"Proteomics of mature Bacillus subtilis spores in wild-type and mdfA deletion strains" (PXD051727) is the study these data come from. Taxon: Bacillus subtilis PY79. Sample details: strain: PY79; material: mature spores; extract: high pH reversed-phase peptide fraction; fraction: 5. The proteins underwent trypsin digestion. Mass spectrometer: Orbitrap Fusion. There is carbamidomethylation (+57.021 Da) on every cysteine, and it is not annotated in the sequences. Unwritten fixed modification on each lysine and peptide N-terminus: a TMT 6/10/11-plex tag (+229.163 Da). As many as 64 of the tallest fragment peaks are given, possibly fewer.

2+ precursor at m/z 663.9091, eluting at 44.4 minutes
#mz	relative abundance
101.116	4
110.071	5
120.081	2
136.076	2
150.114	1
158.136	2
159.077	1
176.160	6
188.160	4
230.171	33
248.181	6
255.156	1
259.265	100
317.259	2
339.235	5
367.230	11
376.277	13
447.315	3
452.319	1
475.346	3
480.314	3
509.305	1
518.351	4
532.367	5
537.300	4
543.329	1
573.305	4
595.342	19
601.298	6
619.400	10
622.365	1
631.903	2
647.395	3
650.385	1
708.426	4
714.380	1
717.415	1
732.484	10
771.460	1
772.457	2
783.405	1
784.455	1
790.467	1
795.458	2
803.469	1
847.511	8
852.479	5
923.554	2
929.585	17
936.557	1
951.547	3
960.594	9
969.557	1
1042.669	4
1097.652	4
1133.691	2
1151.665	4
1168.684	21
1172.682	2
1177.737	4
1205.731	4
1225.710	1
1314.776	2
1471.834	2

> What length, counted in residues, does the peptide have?
It contains 8 residues.

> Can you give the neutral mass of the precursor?
1325.804 Da, which is the difference m/z − 1.00728 multiplied by 2.

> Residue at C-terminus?
Lysine, symbol K.

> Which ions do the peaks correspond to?
y1 = 376.277; y2 = 475.346; y3 = 532.367; y4 = 619.400; y5 = 732.484; y6 = 847.511; y7 = 960.594; b1 = 367.230; b2 = 480.314; b3 = 595.342; b4 = 708.426; b5 = 795.458; b6 = 852.479; b7 = 951.547; a1 = 339.235; a2 = 452.319; a7 = 923.554; immonium H = 110.071; intact tag = 230.171

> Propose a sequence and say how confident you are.
HLDISGVK
Match confidence: 0.99
Competing matches: none

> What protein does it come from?
Spore protein YabP (yabP, P37558), residues 26 to 33.

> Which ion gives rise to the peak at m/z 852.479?
The peak at m/z 852.479 is b6: the first 6 residues (HLDISG), charge 1+.